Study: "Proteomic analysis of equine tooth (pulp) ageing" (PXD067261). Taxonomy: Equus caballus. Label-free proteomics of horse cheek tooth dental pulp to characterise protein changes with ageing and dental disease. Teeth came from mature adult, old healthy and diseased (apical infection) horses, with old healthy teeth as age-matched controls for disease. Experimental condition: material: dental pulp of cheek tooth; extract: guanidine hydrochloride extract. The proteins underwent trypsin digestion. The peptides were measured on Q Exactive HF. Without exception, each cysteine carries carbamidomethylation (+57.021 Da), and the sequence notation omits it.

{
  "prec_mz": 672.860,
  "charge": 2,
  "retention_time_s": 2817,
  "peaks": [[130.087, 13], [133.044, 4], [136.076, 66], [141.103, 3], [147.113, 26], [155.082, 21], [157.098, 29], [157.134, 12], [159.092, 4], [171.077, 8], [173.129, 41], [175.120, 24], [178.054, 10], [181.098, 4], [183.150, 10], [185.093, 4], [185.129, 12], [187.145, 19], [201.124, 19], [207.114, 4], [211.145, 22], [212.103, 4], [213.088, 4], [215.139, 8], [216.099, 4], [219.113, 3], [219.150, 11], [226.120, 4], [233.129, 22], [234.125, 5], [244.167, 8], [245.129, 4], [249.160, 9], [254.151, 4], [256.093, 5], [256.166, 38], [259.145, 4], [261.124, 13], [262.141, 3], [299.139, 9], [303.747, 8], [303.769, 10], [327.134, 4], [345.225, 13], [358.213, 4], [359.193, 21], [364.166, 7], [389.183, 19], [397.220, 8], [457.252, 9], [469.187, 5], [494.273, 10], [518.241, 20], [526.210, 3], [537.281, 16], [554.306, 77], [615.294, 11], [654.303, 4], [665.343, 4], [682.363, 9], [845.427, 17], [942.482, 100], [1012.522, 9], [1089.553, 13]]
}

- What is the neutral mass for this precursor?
  1343.705 Da = 2 × (m/z − 1.00728).

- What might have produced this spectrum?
  * GVVFPYQPPQGR (confidence 99%)

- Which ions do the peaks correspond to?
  {"136.076": "immonium Y", "157.098": "b2+", "175.120": "y1+", "226.120": "internal-QP", "233.129": "internal-PY-CO", "245.129": "internal-FP", "256.166": "b3+", "261.124": "internal-PY", "389.183": "internal-PYQ", "457.252": "y4+", "537.281": "y5-NH3+", "554.306": "y5+", "665.343": "y6-NH3+", "682.363": "y6+", "845.427": "y7+", "942.482": "y8+", "1089.553": "y9+"}

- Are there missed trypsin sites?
  None.

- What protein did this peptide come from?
  Hyaluronan and proteoglycan link protein 3 (HAPLN3, A0A5F5PRS6), residues 215 to 226.

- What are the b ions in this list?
  b2 and b3.